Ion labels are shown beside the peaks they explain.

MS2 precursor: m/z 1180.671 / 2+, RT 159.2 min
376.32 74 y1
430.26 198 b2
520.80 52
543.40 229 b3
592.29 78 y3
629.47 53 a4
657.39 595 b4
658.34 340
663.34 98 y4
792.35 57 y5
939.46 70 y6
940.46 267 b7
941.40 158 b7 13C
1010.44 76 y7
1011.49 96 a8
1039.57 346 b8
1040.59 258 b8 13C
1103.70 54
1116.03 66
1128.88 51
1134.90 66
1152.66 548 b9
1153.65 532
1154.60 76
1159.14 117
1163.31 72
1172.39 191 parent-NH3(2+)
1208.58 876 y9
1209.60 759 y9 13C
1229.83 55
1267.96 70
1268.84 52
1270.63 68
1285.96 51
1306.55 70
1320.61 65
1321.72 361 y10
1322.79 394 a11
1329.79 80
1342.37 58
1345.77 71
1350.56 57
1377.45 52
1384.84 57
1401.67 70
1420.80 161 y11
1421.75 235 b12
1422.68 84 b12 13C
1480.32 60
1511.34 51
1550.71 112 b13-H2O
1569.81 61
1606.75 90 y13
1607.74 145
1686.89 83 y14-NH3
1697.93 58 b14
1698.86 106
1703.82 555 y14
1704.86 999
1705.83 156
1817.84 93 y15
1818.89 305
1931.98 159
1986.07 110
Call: [TMT6plex]-TVLNPGEVLPTAFEASEK[TMT6plex]
Match confidence: strong
Formula: C101[13C]8H176N22[15N]2O33; Backbone bonds with an ion: 13 of 17; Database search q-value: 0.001; Organism: Homo sapiens; Stretches of unproven order: T1-V2, G6-E7, P10-T11, S16-E17

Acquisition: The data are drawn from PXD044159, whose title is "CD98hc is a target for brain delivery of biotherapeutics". In terms of species, the sample is from Homo sapiens. The protease here was trypsin. MS2 spectra: CID, acquired on Orbitrap Fusion. Fragment m/z values are accurate only to about 0.5.